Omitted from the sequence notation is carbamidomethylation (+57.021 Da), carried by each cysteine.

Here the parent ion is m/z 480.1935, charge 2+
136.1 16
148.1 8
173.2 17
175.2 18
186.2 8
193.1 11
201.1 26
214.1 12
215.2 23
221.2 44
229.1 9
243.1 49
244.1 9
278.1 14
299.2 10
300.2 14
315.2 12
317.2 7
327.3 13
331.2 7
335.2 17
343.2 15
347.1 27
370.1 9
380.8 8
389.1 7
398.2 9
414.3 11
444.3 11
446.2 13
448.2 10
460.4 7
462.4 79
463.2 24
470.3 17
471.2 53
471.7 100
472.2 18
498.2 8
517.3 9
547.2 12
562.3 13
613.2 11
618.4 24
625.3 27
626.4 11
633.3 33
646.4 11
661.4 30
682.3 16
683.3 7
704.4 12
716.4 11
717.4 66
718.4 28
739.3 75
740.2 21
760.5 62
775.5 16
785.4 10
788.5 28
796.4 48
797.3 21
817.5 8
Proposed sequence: YGGGYDGDR
Confidence: 0.99
Mods: none | Calculated mass: 958.3781 Da | Error: -5.9 ppm | Matched intensity: 40% | Protein: C3H1-type domain-containing protein (AB1Y20_014171, A0AB34IGE0) | Location: 247-255
Fragment matches: 175.2 (y1) | 347.1 (y3) | 462.4 (y4) | 625.3 (y5) | 682.3 (y6) | 739.3 (y7) | 796.4 (y8) | 221.2 (b2) | 278.1 (b3) | 335.2 (b4) | 498.2 (b5) | 613.2 (b6) | 785.4 (b8) | 317.2 (b4-H2O) | 193.1 (a2) | 471.2 (parent-H2O^2+) | 463.2 (y4 M+1) | 626.4 (y5 M+1) | 683.3 (y6 M+1) | 740.2 (y7 M+1) | 797.3 (y8 M+1)

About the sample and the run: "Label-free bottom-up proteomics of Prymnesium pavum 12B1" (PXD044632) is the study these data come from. This one is from Prymnesium parvum. Lyophilized cells lysed in urea/SDS buffer, sonicated, reduced (DTT), alkylated (IAA), trypsin digested; nanoLC C18 (150 mm) 183-min gradient, Orbitrap Fusion positive mode, data-dependent HCD with ion-trap MS2. Recorded for this sample: strain: 12B1; material: lyophilized cell pellet; extract: tryptic peptides (urea/SDS lysate). Proteolytic enzyme: trypsin. Fragmentation: CID; instrument: Orbitrap Fusion. Fragment masses are of low resolution, good to about 0.5 m/z.